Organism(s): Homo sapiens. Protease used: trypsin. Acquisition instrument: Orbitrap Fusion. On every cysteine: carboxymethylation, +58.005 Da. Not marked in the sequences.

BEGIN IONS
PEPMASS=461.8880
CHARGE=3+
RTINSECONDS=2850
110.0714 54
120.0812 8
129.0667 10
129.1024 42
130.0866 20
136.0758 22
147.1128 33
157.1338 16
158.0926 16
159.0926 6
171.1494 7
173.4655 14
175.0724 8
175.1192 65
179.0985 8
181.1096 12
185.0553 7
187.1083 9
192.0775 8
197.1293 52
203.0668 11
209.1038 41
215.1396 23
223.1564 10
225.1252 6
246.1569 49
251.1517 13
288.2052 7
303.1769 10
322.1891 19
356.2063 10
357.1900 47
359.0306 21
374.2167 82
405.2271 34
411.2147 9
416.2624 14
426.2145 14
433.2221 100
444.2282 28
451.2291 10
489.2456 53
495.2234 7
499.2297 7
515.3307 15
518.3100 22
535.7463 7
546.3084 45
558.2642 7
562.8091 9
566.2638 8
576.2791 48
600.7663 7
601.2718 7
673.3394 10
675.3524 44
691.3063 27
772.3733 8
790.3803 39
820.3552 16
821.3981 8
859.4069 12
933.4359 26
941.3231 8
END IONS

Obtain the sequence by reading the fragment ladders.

In neutral form, the 3+ precursor at m/z 461.8880 has a mass of 1382.642 Da.

The y ions, taken from the C-terminus, build up from water plus a proton (19.018):
y1 175.1192: +156.1014 = R
y2 246.1569: +71.0377 = A
y3 374.2167: +128.0598 = Q
y4 489.2456: +115.0289 = D
y5 576.2791: +87.0335 = S
y6 691.3063: +115.0272 = D
y7 820.3552: +129.0489 = E
y8 933.4359: +113.0807 = L/I
Last y -> MH+ (whole peptide): 450.21 = an unread stretch

The steps fix (450.21 Da)LEDSDQAR, where a mass stands for residues that they leave open. Mass does not tell L from I, so L stands for either.

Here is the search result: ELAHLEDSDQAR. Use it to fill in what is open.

Gap 450.21 -> ELAH (450.223)
The peptide's calculated mass is 1382.643 Da.

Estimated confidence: 99%
Annotation: 175.12 is y1 | 246.16 is y2 | 374.22 is y3 | 489.25 is y4 | 576.28 is y5 | 691.31 is y6 | 820.36 is y7 | 933.44 is y8 | 535.75 is y9^2 | 451.23 is b4 | 158.09 is y1-17 | 356.21 is y3-18 | 357.19 is y3-17 | 179.10 is y3-17^2 | 558.26 is y5-18 | 225.13 is b2-18 | 433.22 is b4-18 | 546.31 is b5-18 | 675.35 is b6-18 | 790.38 is b7-18 | 215.14 is a2 | 175.07 is DS-28 internal | 181.11 is AH-28 internal | 185.06 is DS-18 internal | 203.07 is DS internal | 209.10 is AH internal | 223.16 is HL-28 internal | 251.15 is HL internal | 322.19 is LAH internal | 495.22 is HLED internal | 110.07 is imm(H)